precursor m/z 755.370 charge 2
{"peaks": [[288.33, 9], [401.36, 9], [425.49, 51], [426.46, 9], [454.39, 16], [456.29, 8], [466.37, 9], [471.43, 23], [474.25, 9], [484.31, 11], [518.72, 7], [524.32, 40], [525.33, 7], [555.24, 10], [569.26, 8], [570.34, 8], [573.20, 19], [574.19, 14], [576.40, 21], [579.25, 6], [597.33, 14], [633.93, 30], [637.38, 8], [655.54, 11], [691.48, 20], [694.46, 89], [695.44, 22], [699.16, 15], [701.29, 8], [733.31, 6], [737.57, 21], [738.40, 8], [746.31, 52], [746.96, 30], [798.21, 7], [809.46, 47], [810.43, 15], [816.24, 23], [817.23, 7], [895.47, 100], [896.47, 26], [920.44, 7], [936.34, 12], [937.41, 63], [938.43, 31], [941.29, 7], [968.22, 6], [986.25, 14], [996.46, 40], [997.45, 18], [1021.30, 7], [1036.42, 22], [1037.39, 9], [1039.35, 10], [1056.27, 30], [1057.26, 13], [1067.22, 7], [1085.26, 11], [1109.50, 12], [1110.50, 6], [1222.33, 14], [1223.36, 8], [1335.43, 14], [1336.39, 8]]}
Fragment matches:
| m/z | ion |
|---|---|
| 288.33 | y2 +IR |
| 524.32 | y4 +VH |
| 637.38 | y5 +L |
| 694.46 | y6 +G |
| 809.46 | y7 +D |
| 937.41 | y8 +Q |
| 518.72 | y9++ +V |
| 576.40 | y10++ +D |
| 633.93 | y11++ +D |
| 691.48 | y12++ +D |
| 474.25 | b5 |
| 573.20 | b6 +V |
| 701.29 | b7 +Q |
| 816.24 | b8 +D |
| 986.25 | b10 +GL |
| 920.44 | y8-NH3 |
| 555.24 | b6-H2O |
| 798.21 | b8-H2O |
| 746.31 | p-H2O++ |
| 525.33 | y4 M+1 |
| 695.44 | y6 M+1 |
| 810.43 | y7 M+1 |
| 817.23 | b8 M+1 |
| 938.43 | y8 M+1 |
Match: GADDDVQDGLVHIR
ID confidence: confident, 99%
PTMs: none | Share of listed intensity explained: 46% | Protein: Eukaryotic translation initiation factor eIF1 (BEMITA_LOCUS404, A0A9P0EVP3) | Taxon: Bemisia tabaci | Order not fixed by the main ion series: G1-A2, V11-H12, I13-R14

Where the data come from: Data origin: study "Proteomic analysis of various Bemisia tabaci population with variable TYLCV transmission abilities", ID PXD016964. The sample is from Bemisia tabaci. Adults ground in liquid nitrogen, TCA-acetone precipitation, urea solubilisation, DTT reduction, MMTS blocking, trypsin digestion, SPE desalting; nanoLC C18 on LTQ Orbitrap Velos, top-10 DDA, triplicate injections with blanks. Experimental condition: material: whole adult insects; medium: cotton seedlings. Digestion was done with trypsin. The mass spectrometer was LTQ Orbitrap Velos. Low-resolution MS/MS; allow 0.5 m/z on fragment masses.